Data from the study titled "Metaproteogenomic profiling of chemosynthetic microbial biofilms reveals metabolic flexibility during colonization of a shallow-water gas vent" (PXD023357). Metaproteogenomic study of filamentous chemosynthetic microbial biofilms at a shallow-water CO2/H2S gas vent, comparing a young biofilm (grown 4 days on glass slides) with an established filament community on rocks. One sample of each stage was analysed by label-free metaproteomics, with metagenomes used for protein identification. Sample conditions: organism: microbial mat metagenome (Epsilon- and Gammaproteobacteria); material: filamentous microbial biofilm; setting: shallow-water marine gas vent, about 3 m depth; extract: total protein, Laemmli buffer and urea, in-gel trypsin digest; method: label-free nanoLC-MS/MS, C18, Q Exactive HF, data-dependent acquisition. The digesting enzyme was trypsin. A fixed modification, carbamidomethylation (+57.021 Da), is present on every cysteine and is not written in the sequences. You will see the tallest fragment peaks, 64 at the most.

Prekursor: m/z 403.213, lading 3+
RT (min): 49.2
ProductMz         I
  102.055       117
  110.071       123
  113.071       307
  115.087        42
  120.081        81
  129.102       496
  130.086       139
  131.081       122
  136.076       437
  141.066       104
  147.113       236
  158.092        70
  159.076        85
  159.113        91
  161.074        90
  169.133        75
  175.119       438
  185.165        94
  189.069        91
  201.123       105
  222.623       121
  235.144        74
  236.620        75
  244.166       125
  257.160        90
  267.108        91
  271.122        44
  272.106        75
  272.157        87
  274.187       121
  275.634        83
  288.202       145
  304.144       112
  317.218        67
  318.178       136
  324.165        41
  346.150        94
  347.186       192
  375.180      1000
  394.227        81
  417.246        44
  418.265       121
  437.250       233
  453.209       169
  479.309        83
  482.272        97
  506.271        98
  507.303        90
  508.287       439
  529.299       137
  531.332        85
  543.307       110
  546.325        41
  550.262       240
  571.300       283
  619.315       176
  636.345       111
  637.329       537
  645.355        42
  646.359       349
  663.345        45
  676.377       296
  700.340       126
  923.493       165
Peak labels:
- 175.119: y1 +R
- 274.187: y2 +V
- 437.250: y3 +Y
- 508.287: y4 +A
- 637.329: y5 +E
- 304.144: b2 +RM[Oxidation]
- 375.180: b3 +A
- 236.620: b4^2 +P
- 571.300: b5 +V
- 700.340: b6 +E
- 158.092: y1-NH3
- 257.160: y2-NH3
- 619.315: y5-H2O
- 507.303: b5-CH4SO
- 636.345: b6-CH4SO
- 347.186: a3
- 543.307: a5
- 102.055: imm. E
- 136.076: imm. Y
Putative peptide: RM[Oxidation]APVEAYVR
Posterior probability: 0.99
Mods: oxidation on M2
Calculated monoisotopic mass: 1206.6179 Da
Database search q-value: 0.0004
Precursor neutral mass: 1206.617 Da
Likely co-fragmented peptide: SVHEPLQTGIK, 3+, precursor 403.56. Ions: y1 147.113, y3 317.218, b3 324.165, y4 418.265, b4 453.209, y5 546.325, b5 550.262, b6 663.345